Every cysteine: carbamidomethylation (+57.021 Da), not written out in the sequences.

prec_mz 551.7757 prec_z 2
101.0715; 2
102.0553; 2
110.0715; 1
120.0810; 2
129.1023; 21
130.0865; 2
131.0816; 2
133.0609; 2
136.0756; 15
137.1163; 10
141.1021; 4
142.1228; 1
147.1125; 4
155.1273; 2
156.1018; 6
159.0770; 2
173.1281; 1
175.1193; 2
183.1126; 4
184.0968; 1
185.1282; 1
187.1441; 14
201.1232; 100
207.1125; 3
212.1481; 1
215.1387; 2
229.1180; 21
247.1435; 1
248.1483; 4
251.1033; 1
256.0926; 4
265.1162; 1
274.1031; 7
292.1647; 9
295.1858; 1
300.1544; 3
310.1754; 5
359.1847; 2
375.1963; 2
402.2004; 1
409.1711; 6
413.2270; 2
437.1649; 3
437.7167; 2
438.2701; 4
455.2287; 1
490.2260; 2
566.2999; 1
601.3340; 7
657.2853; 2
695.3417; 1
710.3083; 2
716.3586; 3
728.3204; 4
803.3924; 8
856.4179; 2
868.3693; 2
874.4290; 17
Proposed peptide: DIASDYKYK (moderate) or N[Deamidated]IASDYKYK (very low)
Precursor neutral mass: 1101.537 Da
Ions assigned (first sequence):
mz,ion
129.1023,y(1)-H2O
130.0865,y(1)-NH3
131.0816,internal-AS-CO
136.0756,imm. Y
147.1125,y(1)
159.0770,internal-AS
185.1282,internal-IA
201.1232,a(2)
229.1180,b(2)
256.0926,internal-ASD-H2O
274.1031,internal-ASD
292.1647,y(2)-H2O
300.1544,b(3)
310.1754,y(2)
402.2004,y(6)^2+
437.1649,internal-ASDY
437.7167,y(7)^2+
438.2701,y(3)
455.2287,internal-YKY
601.3340,y(4)
716.3586,y(5)
803.3924,y(6)
856.4179,y(7)-H2O
874.4290,y(7)

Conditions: Taxonomy: Homo sapiens. Experimental condition: material: breast tumour tissue (FFPE) spiked with super-SILAC mix. Digestion was done with trypsin. Dissociation method: HCD.